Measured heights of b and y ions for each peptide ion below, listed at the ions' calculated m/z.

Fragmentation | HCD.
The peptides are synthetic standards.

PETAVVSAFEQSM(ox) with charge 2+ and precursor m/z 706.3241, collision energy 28
166.053	76	y1
227.103	22	b2
253.085	100	y2
328.150	20	b3
381.144	27	y3
399.187	40	b4
498.256	77	b5
510.186	12	y4
597.324	53	b6
657.255	28	y5
684.356	13	b7
728.292	12	y6
755.393	14	b8
815.324	22	y7
902.462	13	b9
914.392	14	y8
1031.504	11	b10
1159.563	6	b11
1246.595	5	b12

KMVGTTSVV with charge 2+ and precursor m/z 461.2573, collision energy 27
118.086	72	y1
217.155	18	y2
260.143	2	b2
304.187	2	y3
353.184	4	b7(2+)
359.211	10	b3
405.234	2	y4
416.233	1	b4
517.280	9	b5
563.304	7	y6
618.328	12	b6
662.372	2	y7
705.360	93	b7
804.428	100	b8

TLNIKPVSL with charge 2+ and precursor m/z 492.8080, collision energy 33
132.102	43	y1
215.139	73	b2
219.134	57	y2
318.202	3	y3
329.182	43	b3
415.255	100	y4
442.266	12	b4
543.350	71	y5
656.434	24	y6
667.414	5	b6
766.482	11	b7
770.477	87	y7
853.514	6	b8
883.561	2	y8

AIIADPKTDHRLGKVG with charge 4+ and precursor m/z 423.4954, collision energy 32
185.128	40	b2
298.213	6	b3
315.208	11	y6(2+)
369.250	1	b4
370.884	2	y10(3+)
383.738	20	y7(2+)
403.235	100	y11(3+)
441.251	4	y8(2+)
441.577	6	y12(3+)
465.256	11	y13(3+)
484.277	1	b5
491.775	29	y9(2+)
502.951	23	y14(3+)
555.823	23	y10(2+)
604.349	64	y11(2+)
629.409	9	y6
661.862	7	y12(2+)
697.381	13	y13(2+)
766.468	5	y7
881.495	3	y8
982.543	5	y9

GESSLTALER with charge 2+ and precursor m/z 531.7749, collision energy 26
175.119	6	y1
187.071	49	b2
274.103	13	b3
304.162	9	y2
351.711	4	y6(2+)
361.135	4	b4
417.246	16	y3
438.743	6	y8(2+)
474.219	5	b5
488.283	34	y4
575.267	2	b6
589.330	100	y5
646.304	1	b7
702.414	32	y6
789.446	30	y7
876.479	63	y8

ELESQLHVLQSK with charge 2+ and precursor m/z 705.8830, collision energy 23
234.145	75	y2
243.134	50	b2
362.203	50	y3
372.177	25	b3
475.287	75	y4
520.298	50	y9(2+)
574.356	50	y5
584.820	100	y10(2+)
641.362	50	y11(2+)
711.415	100	y6
824.499	50	y7
936.479	25	b8
1039.589	50	y9
1168.632	25	y10

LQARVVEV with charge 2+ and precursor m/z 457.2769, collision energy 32
118.086	37	y1
235.148	5	b4(2+)
242.150	20	b2
247.129	13	y2
469.288	15	b4
568.357	24	b5
667.425	33	b6
672.404	100	y6
796.468	52	b7
800.462	41	y7

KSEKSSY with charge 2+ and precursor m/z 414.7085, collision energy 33
182.081	100	y1
216.134	18	b2
269.113	36	y2
345.177	50	b3
473.272	14	b4
484.240	50	y4
560.304	9	b5
613.283	18	y5
647.336	14	b6
700.315	86	y6

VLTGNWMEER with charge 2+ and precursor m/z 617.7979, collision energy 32
175.119	16	y1
213.160	33	b2
304.162	14	y2
314.207	4	b3
433.204	11	y3
511.722	3	y8(2+)
568.264	2	y9(2+)
671.351	2	b6
750.324	20	y5
864.367	12	y6
921.388	36	y7
1022.436	100	y8
1135.520	9	y9

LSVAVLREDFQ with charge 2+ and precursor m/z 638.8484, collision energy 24
147.076	100	y1
201.123	20	b2
294.145	20	y2
300.192	10	b3
371.229	22	b4
470.297	15	b5
492.280	5	b9(2+)
538.790	15	y9(2+)
694.315	18	y5
739.482	6	b7
807.400	41	y6
906.468	32	y7
977.505	35	y8
983.552	15	b9
1076.573	14	y9
1130.620	29	b10
1163.605	6	y10

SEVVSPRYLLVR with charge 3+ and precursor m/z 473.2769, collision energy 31
175.119	8	y1
217.082	27	b2
316.150	4	b3
458.790	7	y7(2+)
502.306	27	y8(2+)
551.840	58	y9(2+)
601.374	100	y10(2+)
663.419	1	y5
665.896	8	y11(2+)

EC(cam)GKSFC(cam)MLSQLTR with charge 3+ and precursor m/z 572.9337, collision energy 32
175.119	13	y1
276.167	7	y2
290.081	3	b2
302.674	1	y5(2+)
389.251	19	y3
435.168	4	b7(2+)
517.309	23	y4
604.341	100	y5
685.850	1	y11(2+)
709.297	1	b6
714.360	8	y12(2+)
717.425	41	y6
794.376	5	y13(2+)
848.466	18	y7
869.328	4	b7
1000.369	4	b8
1008.497	5	y8
1155.565	1	y9
1242.597	4	y10